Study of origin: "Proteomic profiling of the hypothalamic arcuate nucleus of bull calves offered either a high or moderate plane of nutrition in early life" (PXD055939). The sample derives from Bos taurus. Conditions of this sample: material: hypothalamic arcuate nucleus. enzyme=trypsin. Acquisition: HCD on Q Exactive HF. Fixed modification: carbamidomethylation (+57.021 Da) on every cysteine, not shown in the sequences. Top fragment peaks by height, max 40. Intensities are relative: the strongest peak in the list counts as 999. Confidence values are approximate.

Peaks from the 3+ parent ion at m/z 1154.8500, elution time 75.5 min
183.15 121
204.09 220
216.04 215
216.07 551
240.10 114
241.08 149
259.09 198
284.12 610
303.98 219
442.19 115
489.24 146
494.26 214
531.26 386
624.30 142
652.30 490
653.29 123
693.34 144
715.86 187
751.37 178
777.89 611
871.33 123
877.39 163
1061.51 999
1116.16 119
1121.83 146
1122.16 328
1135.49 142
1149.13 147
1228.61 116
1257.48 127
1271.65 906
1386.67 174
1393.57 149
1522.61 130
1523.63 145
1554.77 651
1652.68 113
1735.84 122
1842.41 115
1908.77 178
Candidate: YPDLYPQEEEEEEEQPADPLPEAASEASATK
P(correct): 90%
Modified residues: none
Calculated monoisotopic mass: 3461.5158 Da
Share of listed intensity explained: 64%
Bonds covered: 10 of 30
Protein match: Mitochondrial intermembrane space import and assembly protein 40 (CHCHD4, Q2KHZ4)
Taxon: Bos taurus
Neutral mass: 3461.528 Da
Order not shown by the fragments: Y1-L4, P6-E9, E13-Q15, P16-A17, P19-L20, P21-A24, S25-K31
Annotation: y11 1061.51 | y13 1271.65 | y16 1554.77 | y16++ 777.89 | int(PAD) 284.12 | b5 652.30 | y11++ 531.26 | int(PADPL) 494.26 | int(EE) 259.09 | b15 1908.77 | y14 1386.67 | int(EE-H2O) 241.08 | b11 1393.57 | b4 489.24 | b12 isotope 1523.63 | y7 693.34 | a5 624.30 | b9 1135.49 | b12 1522.61